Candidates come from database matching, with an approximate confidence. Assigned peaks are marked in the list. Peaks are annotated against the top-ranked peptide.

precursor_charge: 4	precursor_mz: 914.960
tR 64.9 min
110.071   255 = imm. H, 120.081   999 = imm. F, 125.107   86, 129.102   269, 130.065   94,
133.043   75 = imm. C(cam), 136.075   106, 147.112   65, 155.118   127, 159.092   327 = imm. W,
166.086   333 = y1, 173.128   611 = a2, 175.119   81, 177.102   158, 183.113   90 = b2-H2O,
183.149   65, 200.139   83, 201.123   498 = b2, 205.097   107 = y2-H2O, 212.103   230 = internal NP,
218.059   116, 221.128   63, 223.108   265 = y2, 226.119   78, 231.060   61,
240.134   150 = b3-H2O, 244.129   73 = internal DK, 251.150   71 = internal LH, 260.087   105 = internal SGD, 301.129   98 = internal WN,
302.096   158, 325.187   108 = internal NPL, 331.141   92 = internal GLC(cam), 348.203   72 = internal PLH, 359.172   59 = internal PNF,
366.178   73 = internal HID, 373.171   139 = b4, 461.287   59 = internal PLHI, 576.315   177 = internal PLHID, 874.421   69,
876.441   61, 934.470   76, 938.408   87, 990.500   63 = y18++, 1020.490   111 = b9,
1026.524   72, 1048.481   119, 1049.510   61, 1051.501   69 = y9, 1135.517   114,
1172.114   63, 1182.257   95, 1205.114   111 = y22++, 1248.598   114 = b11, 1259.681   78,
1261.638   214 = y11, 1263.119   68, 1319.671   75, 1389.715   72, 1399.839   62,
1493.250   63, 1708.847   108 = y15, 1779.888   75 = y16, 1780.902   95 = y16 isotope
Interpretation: LSGDWNPLHIDPNFASLAGFDKPILHGLC(cam)TFGF
How sure: very likely, 90%
Lower-ranked matches: none
PTMs: carbamidomethylation on C29 | Calculated mass: 3655.7922 Da | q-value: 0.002 | Source protein: Peroxisomal multifunctional enzyme type 2 (HSD17B4, P51659) | Residues the ladder does not order: L1-S2, G3-D4, W5-H9, I10-D11, P12-A15, S16-L17, G19-K22, P23-I24, L25-F31

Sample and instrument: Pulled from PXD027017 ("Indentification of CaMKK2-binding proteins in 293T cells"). Taxon: Homo sapiens. Conditions of this sample: strain: HEK293T; material: cells; genotype: overexpression of Flag-CaMKK2; treatment: pull-down with bait Flag-CaMKK2; extract: anti-Flag immunoprecipitate. Proteins were proteolysed with trypsin. The mass spectrometer used was Q Exactive, with HCD as the fragmentation method.